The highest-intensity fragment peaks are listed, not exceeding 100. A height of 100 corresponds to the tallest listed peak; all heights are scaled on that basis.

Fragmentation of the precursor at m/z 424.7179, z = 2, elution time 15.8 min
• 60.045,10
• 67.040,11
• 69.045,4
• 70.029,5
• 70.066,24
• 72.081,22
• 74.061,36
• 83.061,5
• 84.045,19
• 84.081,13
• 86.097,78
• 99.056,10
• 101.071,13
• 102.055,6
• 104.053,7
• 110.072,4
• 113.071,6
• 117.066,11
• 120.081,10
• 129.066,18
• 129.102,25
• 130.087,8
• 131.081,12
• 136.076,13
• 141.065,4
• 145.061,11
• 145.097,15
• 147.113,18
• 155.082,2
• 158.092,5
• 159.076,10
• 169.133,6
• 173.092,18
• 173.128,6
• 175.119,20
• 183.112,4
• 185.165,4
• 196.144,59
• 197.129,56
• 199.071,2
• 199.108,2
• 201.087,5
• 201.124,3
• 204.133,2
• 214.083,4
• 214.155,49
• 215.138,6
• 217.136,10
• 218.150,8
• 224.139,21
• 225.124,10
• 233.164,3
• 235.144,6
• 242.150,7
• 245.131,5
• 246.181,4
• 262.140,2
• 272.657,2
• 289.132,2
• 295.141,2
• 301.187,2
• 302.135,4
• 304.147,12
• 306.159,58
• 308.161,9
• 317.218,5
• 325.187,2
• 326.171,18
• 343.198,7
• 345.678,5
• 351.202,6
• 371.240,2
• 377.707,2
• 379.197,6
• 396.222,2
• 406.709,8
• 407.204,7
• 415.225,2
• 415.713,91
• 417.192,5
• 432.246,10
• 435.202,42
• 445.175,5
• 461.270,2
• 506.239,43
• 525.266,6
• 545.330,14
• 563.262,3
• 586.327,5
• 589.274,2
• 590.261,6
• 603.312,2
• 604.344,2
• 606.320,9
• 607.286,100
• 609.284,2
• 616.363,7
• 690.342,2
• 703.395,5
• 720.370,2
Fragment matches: y1 +R (175.119) | y2 +M (306.159) | y3 +E (435.202) | y4 +A (506.239) | y5 +T (607.286) | y5^2+ (304.147) | y6 +I (720.370) | b2 +QI (242.150) | b3 +T (343.198) | y1-NH3 (158.092) | y2-NH3 (289.132) | y3-H2O (417.192) | y5-H2O (589.274) | y5-NH3 (590.261) | y5-H2O^2+ (295.141) | b2-H2O (224.139) | b2-NH3 (225.124) | b3-H2O (325.187) | b3-NH3 (326.171) | b4-H2O (396.222) | b5-H2O (525.266) | a1 (101.071) | a2 (214.155) | prec-H2O^2+ (415.713) | internal-TA-CO (145.097) | internal-TA-H2O (155.082) | internal-TA (173.092) | internal-IT-H2O (197.129) | internal-AE (201.087) | internal-IT (215.138) | internal-TAE (302.135) | imm. T (74.061) | imm. E-H2O (84.045) | imm. L/I (86.097) | imm. E (102.055) | imm. M (104.053)
Rank 1: QITAEMR (confidence 99%)
Chemical formula: C34H61N11O12S
Monoisotopic mass: 847.4222 Da
Precursor error: -1.1 ppm
Intensity explained: 60%
Bonds covered: 6 of 6
Measured neutral mass: 847.421 Da
Residues the ladder does not order: none

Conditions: The sample was obtained from Nezara viridula. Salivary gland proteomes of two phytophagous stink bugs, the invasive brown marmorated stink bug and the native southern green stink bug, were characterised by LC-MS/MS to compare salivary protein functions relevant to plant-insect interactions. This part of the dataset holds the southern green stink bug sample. Sample conditions: material: salivary glands; sex and stage: mature female; extract: soluble protein extract, trypsin digest. Digestion of the proteins employed trypsin. Instrument used: Q Exactive Plus.